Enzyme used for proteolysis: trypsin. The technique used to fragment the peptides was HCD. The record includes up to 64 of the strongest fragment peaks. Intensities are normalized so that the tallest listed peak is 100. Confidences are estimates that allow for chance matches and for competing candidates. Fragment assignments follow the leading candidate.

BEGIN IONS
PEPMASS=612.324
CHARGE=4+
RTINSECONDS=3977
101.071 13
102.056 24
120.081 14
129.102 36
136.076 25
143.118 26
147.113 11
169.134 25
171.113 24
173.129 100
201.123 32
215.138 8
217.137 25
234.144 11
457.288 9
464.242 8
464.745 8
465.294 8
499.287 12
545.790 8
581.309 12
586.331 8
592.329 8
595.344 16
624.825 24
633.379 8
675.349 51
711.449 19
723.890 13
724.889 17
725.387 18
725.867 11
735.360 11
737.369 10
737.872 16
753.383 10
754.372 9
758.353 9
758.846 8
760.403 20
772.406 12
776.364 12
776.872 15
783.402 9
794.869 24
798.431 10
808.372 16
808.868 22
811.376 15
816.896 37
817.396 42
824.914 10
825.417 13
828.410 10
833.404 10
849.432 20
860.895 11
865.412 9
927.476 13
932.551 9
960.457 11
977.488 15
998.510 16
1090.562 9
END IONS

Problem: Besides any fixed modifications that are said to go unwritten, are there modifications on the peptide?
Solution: No, none to report.

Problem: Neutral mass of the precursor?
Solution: 2445.267 Da, obtained as 4 × (m/z − 1.00728).

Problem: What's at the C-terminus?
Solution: Lysine [K].

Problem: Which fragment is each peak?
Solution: 147.113 y1 | 234.144 y2 | 592.329 y5 | 849.432 y7 | 977.488 y8 | 1090.562 y9 | 545.790 y9²⁺ | 581.309 y10²⁺ | 624.825 y11²⁺ | 675.349 y12²⁺ | 724.889 y13²⁺ | 760.403 y14²⁺ | 824.914 y15²⁺ | 171.113 b2 | 798.431 b7 | 927.476 b8 | 464.242 b8²⁺ | 998.510 b9 | 129.102 y1-H2O | 960.457 y8-NH3 | 143.118 a2 | 499.287 int QKEL | 101.071 immonium Q | 102.056 immonium E | 464.745 b8²⁺ M+1 | 725.387 y13²⁺ M+1 | 825.417 y15²⁺ M+1

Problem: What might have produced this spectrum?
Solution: {"VAQKELEEAVTSALQQETEKSK": "very strong"}

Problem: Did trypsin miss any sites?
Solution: 2 skipped, after K4 and K20.

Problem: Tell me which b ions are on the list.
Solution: b2, b7, b8 and b9.

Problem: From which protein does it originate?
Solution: Microtubule-actin cross-linking factor 1, isoforms 1/2/3/4/5 (MACF1, Q9UPN3), residues 3719 to 3740.

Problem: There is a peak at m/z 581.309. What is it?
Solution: The peak at m/z 581.309 belongs to y10²⁺, i.e. the last 10 residues (ALQQETEKSK), charge 2+.